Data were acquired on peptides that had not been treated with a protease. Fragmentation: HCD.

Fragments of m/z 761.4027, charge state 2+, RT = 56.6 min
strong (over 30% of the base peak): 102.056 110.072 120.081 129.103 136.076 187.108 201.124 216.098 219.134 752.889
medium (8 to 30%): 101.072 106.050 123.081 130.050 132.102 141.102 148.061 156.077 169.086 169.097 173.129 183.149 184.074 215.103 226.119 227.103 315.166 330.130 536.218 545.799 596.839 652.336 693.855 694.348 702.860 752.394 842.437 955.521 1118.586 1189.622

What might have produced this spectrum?
1. DVDIRKDLYANTV, 0.99

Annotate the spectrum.
136.076 imm Y
187.108 a(2)
201.124 y(2)-H2O
215.103 b(2)
216.098 internal-NT
219.134 y(2)
315.166 y(3)-H2O
330.130 b(3)
596.839 y(10)²⁺
652.336 b(11)²⁺
693.855 b(12)-H2O²⁺
694.348 b(12)-NH3²⁺
702.860 b(12)²⁺
752.394 precursor-H2O²⁺
752.889 precursor-NH3²⁺
842.437 b(7)
955.521 b(8)
1118.586 b(9)
1189.622 b(10)

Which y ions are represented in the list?
y2 and y10.

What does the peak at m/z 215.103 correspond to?
Identity of m/z 215.103: b(2) - the first 2 residues (DV), charge 1+.